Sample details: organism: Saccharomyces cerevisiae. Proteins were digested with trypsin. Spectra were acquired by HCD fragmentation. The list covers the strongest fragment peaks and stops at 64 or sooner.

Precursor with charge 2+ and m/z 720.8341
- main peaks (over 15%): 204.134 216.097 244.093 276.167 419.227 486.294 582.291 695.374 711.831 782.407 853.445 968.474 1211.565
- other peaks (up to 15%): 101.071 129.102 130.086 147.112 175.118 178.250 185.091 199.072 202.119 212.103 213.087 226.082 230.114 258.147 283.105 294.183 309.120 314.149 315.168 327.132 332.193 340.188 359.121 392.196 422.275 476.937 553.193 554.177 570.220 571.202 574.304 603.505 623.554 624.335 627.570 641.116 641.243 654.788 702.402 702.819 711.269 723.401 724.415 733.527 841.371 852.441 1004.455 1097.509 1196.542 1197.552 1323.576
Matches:
1) QTNEDASLYSQGK [0.99]
Chemical formula: C59H93N17O25; Precursor error: +0.6 ppm; Intensity explained: 54%
Peak identities:
101.071 a1
129.102 y1-H2O
130.086 y1-NH3
147.112 y1
202.119 a2
204.134 y2
212.103 b2-H2O
213.087 b2-NH3
216.097 int. TN
226.082 int. NE-H2O
230.114 b2
244.093 int. NE
315.168 y3-NH3
327.132 b3-NH3
332.193 y3
359.121 int. NED
419.227 y4
570.220 b5-H2O
571.202 b5-NH3
582.291 y5
695.374 y6
711.831 precursor-H2O++
782.407 y7
841.371 b8-H2O
853.445 y8
968.474 y9
1097.509 y10
1211.565 y11